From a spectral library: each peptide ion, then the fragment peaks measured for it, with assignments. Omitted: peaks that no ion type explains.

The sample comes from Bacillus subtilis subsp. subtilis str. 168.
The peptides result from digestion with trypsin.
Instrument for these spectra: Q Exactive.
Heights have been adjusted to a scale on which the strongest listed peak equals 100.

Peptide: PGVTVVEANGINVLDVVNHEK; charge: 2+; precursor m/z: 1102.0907
155.082(40) = b2
254.149(74) = b3
337.186(62) = b4-H2O
355.198(67) = b4
426.273(19) = a5
436.254(60) = b5-H2O
454.265(100) = b5
527.254(38) = y4
553.335(37) = b6
626.325(40) = y5
725.398(30) = y6
840.431(26) = y7
1166.604(42) = y10
1336.709(46) = y12
1450.748(28) = y13
1650.823(37) = y15
1749.892(56) = y16
Assignment confidence: very high, 98%